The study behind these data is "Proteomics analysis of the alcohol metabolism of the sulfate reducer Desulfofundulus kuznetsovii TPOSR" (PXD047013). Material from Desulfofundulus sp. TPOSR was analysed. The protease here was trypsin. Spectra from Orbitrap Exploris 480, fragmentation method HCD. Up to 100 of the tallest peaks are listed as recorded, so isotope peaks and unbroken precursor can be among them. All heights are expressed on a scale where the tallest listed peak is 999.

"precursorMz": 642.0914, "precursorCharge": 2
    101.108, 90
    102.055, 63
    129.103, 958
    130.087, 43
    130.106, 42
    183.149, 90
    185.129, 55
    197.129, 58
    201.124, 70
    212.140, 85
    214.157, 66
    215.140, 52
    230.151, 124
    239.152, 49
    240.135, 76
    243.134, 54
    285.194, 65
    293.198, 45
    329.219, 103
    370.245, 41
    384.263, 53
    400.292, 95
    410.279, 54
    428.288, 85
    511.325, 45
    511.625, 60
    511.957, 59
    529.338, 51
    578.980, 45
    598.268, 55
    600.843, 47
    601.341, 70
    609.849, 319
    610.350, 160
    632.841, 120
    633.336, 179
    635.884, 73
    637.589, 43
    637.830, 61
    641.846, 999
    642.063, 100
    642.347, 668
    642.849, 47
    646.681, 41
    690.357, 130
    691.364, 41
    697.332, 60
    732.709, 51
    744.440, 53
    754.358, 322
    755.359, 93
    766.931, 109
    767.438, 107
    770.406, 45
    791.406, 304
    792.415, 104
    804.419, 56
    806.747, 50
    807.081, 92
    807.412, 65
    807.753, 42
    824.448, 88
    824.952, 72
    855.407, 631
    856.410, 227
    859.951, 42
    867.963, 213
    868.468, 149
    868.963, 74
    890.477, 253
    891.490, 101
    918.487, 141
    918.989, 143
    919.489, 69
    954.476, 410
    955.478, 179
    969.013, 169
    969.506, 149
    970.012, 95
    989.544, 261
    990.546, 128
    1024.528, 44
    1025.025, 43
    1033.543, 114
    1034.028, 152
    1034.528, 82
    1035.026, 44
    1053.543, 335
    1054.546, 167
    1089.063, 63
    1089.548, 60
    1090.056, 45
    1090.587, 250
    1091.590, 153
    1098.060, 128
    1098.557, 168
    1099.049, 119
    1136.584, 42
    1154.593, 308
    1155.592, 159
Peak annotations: no assignments
Candidate peptides: not identified
Neutral mass: 1282.168 Da
Seems to contain ions of: KTVVTGVEM[Oxidation]FR [z=2] - 230.151 b2; 329.219 b3; 428.288 b4; 529.338 b5; 598.268 y4; 697.332 y5; 754.358 y6; 855.407 y7; 954.476 y8; 1053.543 y9; 1154.593 y10